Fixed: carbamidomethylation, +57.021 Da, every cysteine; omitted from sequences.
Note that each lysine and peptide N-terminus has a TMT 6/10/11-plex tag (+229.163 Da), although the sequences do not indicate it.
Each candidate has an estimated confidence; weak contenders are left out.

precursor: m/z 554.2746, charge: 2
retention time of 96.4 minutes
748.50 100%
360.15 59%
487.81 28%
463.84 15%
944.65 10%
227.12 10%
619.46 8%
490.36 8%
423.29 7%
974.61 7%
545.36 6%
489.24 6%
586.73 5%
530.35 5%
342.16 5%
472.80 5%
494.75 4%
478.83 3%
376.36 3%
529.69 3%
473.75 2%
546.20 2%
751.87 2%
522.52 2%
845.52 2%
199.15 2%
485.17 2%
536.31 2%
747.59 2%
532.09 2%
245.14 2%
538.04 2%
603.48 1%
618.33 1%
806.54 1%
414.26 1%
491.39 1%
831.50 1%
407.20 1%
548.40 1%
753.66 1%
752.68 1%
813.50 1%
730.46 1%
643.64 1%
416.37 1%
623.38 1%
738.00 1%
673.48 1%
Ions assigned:
  342.16 y3-H2O
  360.15 y3
  489.24 y4
  490.36 b2
  491.39 b2 13C
  545.36 prec-H2O^2
  619.46 b3
  748.50 b4
  974.61 b6
Shortlist:
- LFEEPED [confident]
Theoretical neutral mass: 1106.5335 Da; Share of listed intensity explained: 59%; Cleavages seen: 4 of 6; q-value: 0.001; Measured neutral mass: 1106.535 Da; Peptide ends: one end was not made by the enzyme

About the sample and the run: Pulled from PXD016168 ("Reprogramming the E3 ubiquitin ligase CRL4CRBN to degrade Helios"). Species: Homo sapiens. Sample conditions: run type: fraction series; strain: Jurkat; material: cells; health: T-cell acute lymphoblastic leukemia cell line; time: 4 hours; tmt channels: vehicle (DMSO) x3, ALV1 1 µM, ALV2 1 µM; fraction: 18. Proteolysis was carried out with trypsin. These are CID spectra acquired on Orbitrap Fusion Lumos. Fragment m/z values are accurate only to about 0.5.